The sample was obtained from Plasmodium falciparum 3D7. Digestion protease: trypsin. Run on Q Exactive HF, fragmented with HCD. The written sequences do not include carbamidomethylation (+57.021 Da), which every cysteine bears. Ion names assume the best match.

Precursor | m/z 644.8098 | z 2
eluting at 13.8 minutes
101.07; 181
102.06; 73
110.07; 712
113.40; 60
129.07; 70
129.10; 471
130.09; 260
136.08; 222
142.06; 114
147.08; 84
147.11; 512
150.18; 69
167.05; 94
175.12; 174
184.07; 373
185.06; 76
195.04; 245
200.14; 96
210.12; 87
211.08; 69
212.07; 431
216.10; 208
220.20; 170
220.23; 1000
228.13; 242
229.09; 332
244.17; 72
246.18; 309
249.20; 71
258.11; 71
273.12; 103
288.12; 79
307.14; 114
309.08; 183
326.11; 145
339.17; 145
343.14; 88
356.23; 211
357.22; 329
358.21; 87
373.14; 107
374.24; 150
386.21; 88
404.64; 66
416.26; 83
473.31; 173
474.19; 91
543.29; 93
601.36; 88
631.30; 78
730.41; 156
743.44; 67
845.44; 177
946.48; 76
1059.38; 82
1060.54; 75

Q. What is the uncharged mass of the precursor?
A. 1287.605 Da. Working: subtract the proton mass 1.00728 from the m/z, then multiply by 2.

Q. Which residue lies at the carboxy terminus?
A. Lysine (K).

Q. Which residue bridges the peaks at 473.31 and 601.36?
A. Gap: 128.05 | Match: glutamine (Q) | Residue mass: 128.06

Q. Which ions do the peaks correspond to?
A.
147.11 → y1
129.10 → y1-H2O
212.07 → b2-NH3
229.09 → b2
357.22 → y3-NH3
246.18 → y2
130.09 → y1-NH3
356.23 → y3-H2O
101.07 → imm(Q)
845.44 → y7
473.31 → y4
730.41 → y6
374.24 → y3
326.11 → b3-NH3
373.14 → internal-DEQ
474.19 → internal-TDEQ
601.36 → y5
343.14 → b3
946.48 → y8
1060.54 → y9
102.06 → imm(E)
211.08 → b2-H2O

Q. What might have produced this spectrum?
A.
* NNNTDEQVQVK 99%

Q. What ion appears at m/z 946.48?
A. The peak at m/z 946.48 belongs to y8, i.e. the last 8 residues (TDEQVQVK), charge 1+.

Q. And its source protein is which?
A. Dynamin-like protein, putative (PF3D7_1218500, Q8I5M3), residues 561 to 571.